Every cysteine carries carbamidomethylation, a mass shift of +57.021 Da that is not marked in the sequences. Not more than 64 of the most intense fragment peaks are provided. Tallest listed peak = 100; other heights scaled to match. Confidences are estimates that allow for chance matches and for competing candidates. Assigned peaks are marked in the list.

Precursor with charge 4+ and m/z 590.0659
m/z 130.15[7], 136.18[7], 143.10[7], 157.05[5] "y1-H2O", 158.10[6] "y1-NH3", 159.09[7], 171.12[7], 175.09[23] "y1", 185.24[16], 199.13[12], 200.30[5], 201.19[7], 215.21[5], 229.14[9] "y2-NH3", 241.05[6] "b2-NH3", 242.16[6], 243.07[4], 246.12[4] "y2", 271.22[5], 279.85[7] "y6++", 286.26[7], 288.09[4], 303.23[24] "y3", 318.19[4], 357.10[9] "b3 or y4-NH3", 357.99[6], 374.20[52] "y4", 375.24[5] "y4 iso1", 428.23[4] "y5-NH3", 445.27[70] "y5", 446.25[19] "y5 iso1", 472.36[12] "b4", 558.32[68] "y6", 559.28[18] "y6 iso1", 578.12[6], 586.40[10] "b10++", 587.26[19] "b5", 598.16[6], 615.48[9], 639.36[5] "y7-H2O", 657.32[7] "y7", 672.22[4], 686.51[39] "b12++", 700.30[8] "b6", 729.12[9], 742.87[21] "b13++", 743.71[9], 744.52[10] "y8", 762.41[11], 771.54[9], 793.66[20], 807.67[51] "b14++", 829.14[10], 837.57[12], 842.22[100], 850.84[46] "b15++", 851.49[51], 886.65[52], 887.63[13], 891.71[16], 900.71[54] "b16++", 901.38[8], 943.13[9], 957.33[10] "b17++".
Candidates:
1. TRVDDLLSDRAELESVLAAGAR [almost certain, 99%]
Elemental formula: C98H169N31O36
Precursor error: -0.1 ppm
Share of listed intensity explained: 57%
Cleavages seen: 14 of 21
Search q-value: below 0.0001
Protein: Tryptophan--tRNA ligase (trpS, A0QSZ6)
Location: 293-314
Protein's organism: Mycolicibacterium smegmatis
Precursor neutral mass: 2356.234 Da

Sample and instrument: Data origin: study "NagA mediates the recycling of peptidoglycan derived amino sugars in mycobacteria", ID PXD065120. The material is from Mycolicibacterium smegmatis. The sample: material: whole cells; medium: Middlebrook 7H9; time: mid-exponential phase (OD600 0.8); genotype: wild type. Protease for the digest: trypsin. MS used: Orbitrap Fusion. Fragment m/z values are accurate only to about 0.5.